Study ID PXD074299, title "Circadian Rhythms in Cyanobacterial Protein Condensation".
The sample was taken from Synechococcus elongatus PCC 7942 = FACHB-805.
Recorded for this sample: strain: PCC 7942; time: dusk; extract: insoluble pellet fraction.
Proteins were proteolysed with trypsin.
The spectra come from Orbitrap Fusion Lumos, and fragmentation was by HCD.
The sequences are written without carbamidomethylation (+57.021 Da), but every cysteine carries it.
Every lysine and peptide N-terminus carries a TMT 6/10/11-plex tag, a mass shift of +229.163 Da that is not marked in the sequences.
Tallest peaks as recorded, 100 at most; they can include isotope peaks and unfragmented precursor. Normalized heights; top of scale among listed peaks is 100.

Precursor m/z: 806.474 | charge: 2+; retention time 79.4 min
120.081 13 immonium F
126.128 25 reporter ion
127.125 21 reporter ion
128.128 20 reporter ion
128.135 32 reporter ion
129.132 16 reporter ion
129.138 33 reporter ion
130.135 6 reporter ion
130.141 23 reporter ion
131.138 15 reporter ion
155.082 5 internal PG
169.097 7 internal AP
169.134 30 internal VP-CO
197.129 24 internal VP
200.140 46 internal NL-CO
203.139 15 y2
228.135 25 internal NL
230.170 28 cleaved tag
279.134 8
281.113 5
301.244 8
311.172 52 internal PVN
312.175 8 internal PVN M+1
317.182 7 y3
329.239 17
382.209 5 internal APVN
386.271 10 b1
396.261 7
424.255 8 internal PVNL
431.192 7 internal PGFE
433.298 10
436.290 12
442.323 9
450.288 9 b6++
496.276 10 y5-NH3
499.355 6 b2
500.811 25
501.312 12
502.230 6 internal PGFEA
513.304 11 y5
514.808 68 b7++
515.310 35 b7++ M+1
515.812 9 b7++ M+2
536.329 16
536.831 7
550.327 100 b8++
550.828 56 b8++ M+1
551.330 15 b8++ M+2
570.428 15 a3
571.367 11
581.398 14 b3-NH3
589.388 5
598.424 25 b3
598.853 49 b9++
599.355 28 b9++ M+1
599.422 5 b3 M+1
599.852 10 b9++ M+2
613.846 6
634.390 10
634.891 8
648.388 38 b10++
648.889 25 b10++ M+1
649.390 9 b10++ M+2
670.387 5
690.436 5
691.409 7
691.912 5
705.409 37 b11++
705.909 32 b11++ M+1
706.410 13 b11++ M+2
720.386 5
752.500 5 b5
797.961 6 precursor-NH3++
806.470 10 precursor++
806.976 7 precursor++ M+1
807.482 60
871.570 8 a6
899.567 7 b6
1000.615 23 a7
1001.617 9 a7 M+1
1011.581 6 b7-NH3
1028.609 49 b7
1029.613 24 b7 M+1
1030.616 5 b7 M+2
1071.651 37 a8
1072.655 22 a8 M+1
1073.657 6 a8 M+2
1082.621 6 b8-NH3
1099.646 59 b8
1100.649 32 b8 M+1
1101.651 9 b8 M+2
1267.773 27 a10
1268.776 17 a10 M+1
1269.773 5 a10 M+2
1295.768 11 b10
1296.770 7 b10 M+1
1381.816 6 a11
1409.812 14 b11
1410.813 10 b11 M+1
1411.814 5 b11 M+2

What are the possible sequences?
RLVPGFEAPVNLA (confidence 0.99)

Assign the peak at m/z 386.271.
m/z 386.271 is identified as b1, representing the first residue (R), charge 1+.

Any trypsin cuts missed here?
The peptide has 1, after R1.

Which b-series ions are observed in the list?
b1, b2, b3, b5, b6, b7, b8, b9, b10 and b11.

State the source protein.
Glutamine synthetase (Synpcc7942_2156, Q31L83), residues 324 to 336; it is shared, with other genes numbering 2.